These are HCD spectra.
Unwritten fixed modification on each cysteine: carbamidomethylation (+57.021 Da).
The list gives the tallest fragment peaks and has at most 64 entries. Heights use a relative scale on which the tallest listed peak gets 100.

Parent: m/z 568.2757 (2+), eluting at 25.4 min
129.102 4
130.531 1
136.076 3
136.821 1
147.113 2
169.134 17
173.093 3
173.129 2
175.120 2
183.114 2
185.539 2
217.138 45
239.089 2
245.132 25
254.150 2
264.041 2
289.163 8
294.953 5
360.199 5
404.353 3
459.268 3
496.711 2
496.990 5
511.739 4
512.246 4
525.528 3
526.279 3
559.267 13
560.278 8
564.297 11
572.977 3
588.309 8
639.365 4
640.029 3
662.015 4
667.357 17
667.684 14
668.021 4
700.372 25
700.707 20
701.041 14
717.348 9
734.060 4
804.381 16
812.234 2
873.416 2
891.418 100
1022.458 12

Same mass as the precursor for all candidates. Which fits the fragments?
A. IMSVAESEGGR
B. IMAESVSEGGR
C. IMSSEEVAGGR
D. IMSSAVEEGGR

C = IMSSEEVAGGR. Matching b and y ions: 7 for A, 6 for B, 11 for C and 8 for D.

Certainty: very strong
Marked peaks:
m/z 175.120: y1
m/z 289.163: y3
m/z 360.199: y4
m/z 459.268: y5
m/z 588.309: y6
m/z 717.348: y7
m/z 804.381: y8
m/z 891.418: y9
m/z 1022.458: y10
m/z 511.739: y10++
m/z 245.132: b2
m/z 873.416: y9-H2O
m/z 217.138: a2
m/z 559.267: p-H2O++